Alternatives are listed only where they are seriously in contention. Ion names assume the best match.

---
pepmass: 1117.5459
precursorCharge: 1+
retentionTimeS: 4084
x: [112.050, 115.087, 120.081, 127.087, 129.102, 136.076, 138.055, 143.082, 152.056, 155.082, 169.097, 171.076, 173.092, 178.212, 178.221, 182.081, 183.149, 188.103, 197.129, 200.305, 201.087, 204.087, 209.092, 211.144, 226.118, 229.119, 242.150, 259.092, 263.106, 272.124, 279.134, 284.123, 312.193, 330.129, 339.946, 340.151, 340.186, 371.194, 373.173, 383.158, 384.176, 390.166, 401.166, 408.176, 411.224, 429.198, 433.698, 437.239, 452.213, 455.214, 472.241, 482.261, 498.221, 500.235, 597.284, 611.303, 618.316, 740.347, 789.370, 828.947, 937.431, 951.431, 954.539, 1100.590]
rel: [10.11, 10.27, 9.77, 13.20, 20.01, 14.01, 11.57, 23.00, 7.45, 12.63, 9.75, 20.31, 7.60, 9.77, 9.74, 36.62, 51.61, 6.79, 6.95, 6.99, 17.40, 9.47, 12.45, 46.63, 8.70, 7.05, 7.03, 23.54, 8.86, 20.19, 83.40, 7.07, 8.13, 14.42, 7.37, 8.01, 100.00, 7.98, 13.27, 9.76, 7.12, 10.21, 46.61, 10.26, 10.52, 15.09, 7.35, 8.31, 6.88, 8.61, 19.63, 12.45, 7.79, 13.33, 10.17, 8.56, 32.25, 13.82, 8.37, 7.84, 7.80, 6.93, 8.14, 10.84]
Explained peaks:
y1: 182.081
y2: 279.134
y3: 408.176
y5: 618.316
b2: 143.082
b3: 272.124
b4: 401.166
b5: 500.235
b6: 597.284
y3-H2O: 390.166
a2: 115.087
a4: 373.173
a5: 472.241
internal AEE: 330.129
internal PIE: 340.186
internal AEEV: 429.198
internal PIEP: 437.239
internal EEVP: 455.214
imm. Y: 136.076
Matches: {"AAEEVPIEPY": 0.99}
Modifications: none | Elemental formula: C51H76N10O18 | Calculated monoisotopic mass: 1116.5339 Da | Error: +4.2 ppm | Protein match: 2-oxoisovalerate dehydrogenase subunit beta, mitochondrial (BCKDHB, P21953) | Organism: Homo sapiens | Precursor neutral mass: 1116.539 Da | Residues the ladder does not order: none

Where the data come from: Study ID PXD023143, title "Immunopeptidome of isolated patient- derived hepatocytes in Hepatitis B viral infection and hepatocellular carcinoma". Source species: Homo sapiens. Conditions of this sample: extract: HLA-I bound peptides (immunoprecipitation). The peptides were analyzed without enzymatic digestion. Instrument: Orbitrap Fusion Lumos; fragmentation: HCD.